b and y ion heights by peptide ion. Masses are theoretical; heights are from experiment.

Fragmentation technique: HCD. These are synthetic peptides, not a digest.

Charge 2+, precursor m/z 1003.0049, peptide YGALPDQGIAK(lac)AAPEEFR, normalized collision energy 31
Mz 175.119 I 80 annotation y1
Mz 221.092 I 229 annotation b2
Mz 292.129 I 1000 annotation b3
Mz 322.187 I 119 annotation y2
Mz 405.213 I 91 annotation b4
Mz 451.230 I 54 annotation y3
Mz 502.266 I 23 annotation b5
Mz 580.273 I 26 annotation y4
Mz 617.293 I 25 annotation b6
Mz 677.325 I 490 annotation y5
Mz 694.862 I 34 annotation y12^2
Mz 745.352 I 42 annotation b7
Mz 748.362 I 231 annotation y6
Mz 752.376 I 9 annotation y13^2
Mz 800.902 I 374 annotation y14^2
Mz 802.373 I 64 annotation b8
Mz 819.400 I 285 annotation y7
Mz 857.444 I 97 annotation y15^2
Mz 892.963 I 1 annotation y16^2
Mz 915.457 I 19 annotation b9
Mz 986.494 I 60 annotation b10
Mz 1019.516 I 181 annotation y8
Mz 1090.553 I 348 annotation y9
Mz 1186.610 I 31 annotation b11
Mz 1203.637 I 56 annotation y10
Mz 1257.647 I 10 annotation b12
Mz 1260.658 I 176 annotation y11
Mz 1328.684 I 11 annotation b13
Mz 1388.717 I 62 annotation y12
Mz 1425.737 I 1 annotation b14
Mz 1503.744 I 32 annotation y13
Mz 1600.797 I 377 annotation y14
Mz 1830.891 I 3 annotation b17

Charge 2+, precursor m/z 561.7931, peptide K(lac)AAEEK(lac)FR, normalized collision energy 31
Mz 175.119 I 1000 annotation y1
Mz 272.160 I 702 annotation b2
Mz 322.187 I 79 annotation y2
Mz 343.198 I 359 annotation b3
Mz 472.240 I 107 annotation b4
Mz 522.303 I 128 annotation y3
Mz 651.346 I 407 annotation y4
Mz 780.389 I 282 annotation y5
Mz 851.426 I 946 annotation y6
Mz 922.463 I 550 annotation y7
Mz 948.467 I 34 annotation b7

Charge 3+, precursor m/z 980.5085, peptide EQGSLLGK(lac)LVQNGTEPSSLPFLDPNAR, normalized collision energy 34
Mz 175.119 I 93 annotation y1
Mz 246.156 I 16 annotation y2
Mz 258.108 I 37 annotation b2
Mz 402.162 I 36 annotation b4
Mz 457.252 I 1000 annotation y4
Mz 465.246 I 91 annotation y8^2
Mz 515.246 I 31 annotation b5
Mz 572.279 I 96 annotation y5
Mz 628.330 I 30 annotation b6
Mz 685.352 I 84 annotation b7
Mz 685.363 I 84 annotation y6
Mz 772.391 I 18 annotation y14^2
Mz 832.431 I 71 annotation y7
Mz 885.468 I 62 annotation b8
Mz 929.484 I 861 annotation y8
Mz 998.552 I 39 annotation b9
Mz 1042.568 I 52 annotation y9
Mz 1097.620 I 56 annotation b10
Mz 1129.600 I 48 annotation y10
Mz 1216.632 I 31 annotation y11
Mz 1313.685 I 325 annotation y12
Mz 1442.727 I 23 annotation y13
Mz 1626.833 I 20 annotation b15

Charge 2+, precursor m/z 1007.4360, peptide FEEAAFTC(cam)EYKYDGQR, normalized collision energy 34
Mz 175.119 I 275 annotation y1
Mz 277.118 I 630 annotation b2
Mz 360.199 I 1000 annotation y3
Mz 406.161 I 298 annotation b3
Mz 475.226 I 96 annotation y4
Mz 477.198 I 210 annotation b4
Mz 548.235 I 99 annotation b5
Mz 609.764 I 76 annotation y9^2
Mz 638.289 I 246 annotation y5
Mz 660.288 I 123 annotation y10^2
Mz 733.822 I 260 annotation y11^2
Mz 766.384 I 226 annotation y6
Mz 769.341 I 107 annotation y12^2
Mz 804.859 I 114 annotation y13^2
Mz 869.380 I 77 annotation y14^2
Mz 929.448 I 259 annotation y7
Mz 1058.490 I 214 annotation y8
Mz 1218.521 I 456 annotation y9
Mz 1319.568 I 631 annotation y10
Mz 1466.637 I 542 annotation y11
Mz 1537.674 I 342 annotation y12
Mz 1608.711 I 144 annotation y13
Mz 1737.754 I 75 annotation y14